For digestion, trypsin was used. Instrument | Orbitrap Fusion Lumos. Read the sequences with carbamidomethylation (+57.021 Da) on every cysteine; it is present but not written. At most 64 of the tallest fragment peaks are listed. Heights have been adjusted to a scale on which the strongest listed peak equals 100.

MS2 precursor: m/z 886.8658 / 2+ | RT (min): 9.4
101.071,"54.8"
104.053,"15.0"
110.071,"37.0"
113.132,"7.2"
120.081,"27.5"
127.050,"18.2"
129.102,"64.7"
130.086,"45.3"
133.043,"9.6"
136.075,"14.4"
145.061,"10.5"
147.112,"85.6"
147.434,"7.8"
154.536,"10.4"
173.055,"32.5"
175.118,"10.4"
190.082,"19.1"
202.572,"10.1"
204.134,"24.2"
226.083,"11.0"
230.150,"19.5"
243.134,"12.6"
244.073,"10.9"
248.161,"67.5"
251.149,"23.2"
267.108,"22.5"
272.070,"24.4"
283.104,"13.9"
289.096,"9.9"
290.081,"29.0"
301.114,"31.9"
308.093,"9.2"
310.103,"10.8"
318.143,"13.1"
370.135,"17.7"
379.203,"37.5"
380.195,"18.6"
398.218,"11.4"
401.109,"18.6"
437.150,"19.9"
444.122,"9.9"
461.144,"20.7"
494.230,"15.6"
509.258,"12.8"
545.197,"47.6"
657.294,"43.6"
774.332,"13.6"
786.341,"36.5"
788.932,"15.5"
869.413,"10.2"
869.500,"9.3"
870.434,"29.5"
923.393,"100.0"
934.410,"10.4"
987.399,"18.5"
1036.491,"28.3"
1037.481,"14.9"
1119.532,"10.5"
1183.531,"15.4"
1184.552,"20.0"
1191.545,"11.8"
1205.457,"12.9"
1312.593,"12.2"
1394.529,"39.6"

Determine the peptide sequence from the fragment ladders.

Precursor m/z 886.8658 at 2+ works out to 1771.717 Da neutral mass.

For the y series, read from the C-terminus and start from water plus a proton (19.018):
y1 147.112: +128.094 = K
y2 248.161: +101.049 = T
y3 379.203: +131.042 = M
y4 494.230: +115.027 = D
y5 657.294: +163.064 = Y
y6 786.341: +129.047 = E
y7 923.393: +137.052 = H
y8 1036.491: +113.098 = L/I
y10 1312.593: +276.102 = a mass that would fit E + F
Step from the final y ion to the whole peptide (MH+): 460.13 = an open gap

Start at 1.007 (a proton) and follow the b series from the N-terminus:
b2 173.055: +172.048 = a mass that would fit D + G
b3 301.114: +128.059 = Q
b4 461.144: +160.030 = C(+57.02)
b ion 987.399: +526.255 = an open gap
b ion 1394.529: +407.130 = an open gap
Whole peptide (MH+, less water) minus the last b ion: 360.18 = an open gap

The steps fix (172.048 Da)QC(276.102 Da)LHEYDMTK, where a mass stands for residues that they leave open. Each L may be isoleucine.

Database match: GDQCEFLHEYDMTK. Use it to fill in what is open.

172.048 = GD (calculated 172.048)
276.102 = EF (calculated 276.111)
The whole peptide comes to 1771.718 Da, against 1771.717 measured.

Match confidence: 99%
Peak labels: y7 at 923.39 | y1 at 147.11 | y2 at 248.16 | y1-18 at 129.10 | immonium Q at 101.07 | int. HEYD at 545.20 | y1-17 at 130.09 | y5 at 657.29 | b11 at 1394.53 | y3 at 379.20 | immonium H at 110.07 | y6 at 786.34 | b2 at 173.06 | b3 at 301.11 | int. CE at 290.08 | y8 at 1036.49 | immonium F at 120.08 | int. CE-18 at 272.07 | int. LH at 251.15 | int. HE at 267.11 | b4 at 461.14 | int. CEF at 437.15 | y2-18 at 230.15 | int. LHE at 380.20 | b8 at 987.40 | y4 at 494.23 | y9 at 1183.53 | immonium M at 104.05 | immonium Y at 136.08 | b3-18 at 283.10 | y10 at 1312.59 | int. FLH at 398.22 | a2 at 145.06 | b4-17 at 444.12 | int. QC at 289.10 | immonium C(cam) at 133.04